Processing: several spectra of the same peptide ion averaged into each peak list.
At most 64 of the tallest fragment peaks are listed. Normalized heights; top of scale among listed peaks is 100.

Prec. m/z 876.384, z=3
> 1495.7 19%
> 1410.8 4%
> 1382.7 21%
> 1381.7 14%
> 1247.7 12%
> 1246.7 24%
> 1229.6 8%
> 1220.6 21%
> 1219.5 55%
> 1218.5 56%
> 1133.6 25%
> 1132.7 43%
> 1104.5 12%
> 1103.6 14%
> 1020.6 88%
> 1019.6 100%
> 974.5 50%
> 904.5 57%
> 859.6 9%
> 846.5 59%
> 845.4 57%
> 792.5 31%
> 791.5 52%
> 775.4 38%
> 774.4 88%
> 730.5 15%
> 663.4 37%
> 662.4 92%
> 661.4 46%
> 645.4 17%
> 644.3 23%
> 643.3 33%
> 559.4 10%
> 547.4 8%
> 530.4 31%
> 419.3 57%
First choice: HTDGSYLAEEDYNLDLEDQSGQK
Confidence in the match: high, 99%
Modifications: none; Elemental formula: C110H163N29O46; Theoretical neutral mass: 2626.1307 Da; Matched intensity: 75%; Bond coverage: 14 of 22; Order taken from the database: H1-Y6, S20-K23
Peak identities: y(4) (419.3) | y(5) (547.4) | y(6) (662.4) | y(7) (791.5) | y(8) (904.5) | y(9) (1019.6) | y(10) (1132.7) | y(11) (1246.7) | b(6) (661.4) | b(7) (774.4) | b(8) (845.4) | b(9) (974.5) | b(10) (1103.6) | b(11) (1218.5) | b(12) (1381.7) | b(13) (1495.7) | y(5)-NH3 (530.4) | y(11)-NH3 (1229.6) | b(6)-H2O (643.3) | y(6) isotope (663.4) | b(7) isotope (775.4) | y(7) isotope (792.5) | y(10) isotope (1133.6) | y(11) isotope (1247.7)

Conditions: Source species: Zea mays. Fragmentation method: HCD. Fragment m/z values are accurate only to about 0.5.